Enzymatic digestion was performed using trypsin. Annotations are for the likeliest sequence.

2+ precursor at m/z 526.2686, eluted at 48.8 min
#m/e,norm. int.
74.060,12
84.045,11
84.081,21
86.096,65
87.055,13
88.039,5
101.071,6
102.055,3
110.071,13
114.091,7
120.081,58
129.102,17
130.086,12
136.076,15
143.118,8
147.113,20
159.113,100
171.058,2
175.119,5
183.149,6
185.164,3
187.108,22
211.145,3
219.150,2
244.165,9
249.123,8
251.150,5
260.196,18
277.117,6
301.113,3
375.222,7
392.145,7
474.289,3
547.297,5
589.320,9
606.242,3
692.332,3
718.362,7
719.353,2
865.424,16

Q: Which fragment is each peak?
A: Imm-E-H2O (84.045); Imm-K-NH3 (84.081); Imm-L/I (86.096); Imm-D (88.039); Imm-E (102.055); Imm-F (120.081); y(1)-H2O (129.102); y(1)-NH3 (130.086); y(1) (147.113); a(2) (159.113); b(2) (187.108); FE-CO internal (249.123); y(2) (260.196); FE internal (277.117); y(3) (375.222); FED internal (392.145); y(4) (474.289); y(5) (589.320); y(6) (718.362); y(7) (865.424)

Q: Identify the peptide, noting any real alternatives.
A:
1. SVFEDVDLK (prob. 99%)

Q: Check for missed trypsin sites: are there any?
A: The peptide contains none.

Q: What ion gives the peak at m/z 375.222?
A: That peak, m/z 375.222, is y(3): the last 3 residues (DLK), charge 1+.